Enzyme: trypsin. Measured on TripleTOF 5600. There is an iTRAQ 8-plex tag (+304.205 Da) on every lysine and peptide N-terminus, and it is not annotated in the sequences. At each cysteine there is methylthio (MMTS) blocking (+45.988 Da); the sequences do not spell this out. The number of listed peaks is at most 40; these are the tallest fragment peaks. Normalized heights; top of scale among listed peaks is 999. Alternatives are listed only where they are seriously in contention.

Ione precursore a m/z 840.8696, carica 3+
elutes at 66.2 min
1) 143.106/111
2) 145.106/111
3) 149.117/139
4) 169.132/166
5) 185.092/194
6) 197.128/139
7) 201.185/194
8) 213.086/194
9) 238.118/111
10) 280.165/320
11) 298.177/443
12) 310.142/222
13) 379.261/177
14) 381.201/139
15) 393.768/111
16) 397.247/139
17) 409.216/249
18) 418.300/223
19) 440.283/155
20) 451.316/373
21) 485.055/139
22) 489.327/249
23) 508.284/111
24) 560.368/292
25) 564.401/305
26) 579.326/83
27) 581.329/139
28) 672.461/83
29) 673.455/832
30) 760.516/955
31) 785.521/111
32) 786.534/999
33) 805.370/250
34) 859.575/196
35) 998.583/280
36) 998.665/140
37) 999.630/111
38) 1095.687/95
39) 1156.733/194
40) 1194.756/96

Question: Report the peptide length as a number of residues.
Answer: Length: 19 residues.

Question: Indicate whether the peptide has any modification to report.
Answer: No, nothing to report.

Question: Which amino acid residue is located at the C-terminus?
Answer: Lysine, K.

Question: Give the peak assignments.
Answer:
451.316	y1 +K
564.401	y2 +L
760.516	y4 +PV
418.300	b1 +L
489.327	b2 +A
560.368	b3 +A
673.455	b4 +I
786.534	b5 +I
1095.687	b8 +PDP
1194.756	b9 +V
169.132	internal-PV-CO
185.092	internal-PS
197.128	internal-PV
213.086	internal-PD
280.165	internal-PSI-H2O
298.177	internal-PSI
310.142	internal-PDP

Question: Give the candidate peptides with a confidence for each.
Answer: LAAIIPDPVVAPSIVPVLK
Conf.: very high, 99%
Next best: -

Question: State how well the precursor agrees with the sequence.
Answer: Calculated m/z 840.8711 implies an error of -1.8 ppm.

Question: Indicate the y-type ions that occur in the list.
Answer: y1, y2 and y4.

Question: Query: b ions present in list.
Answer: b1, b2, b3, b4, b5, b8 and b9.

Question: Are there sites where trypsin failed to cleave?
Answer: None present.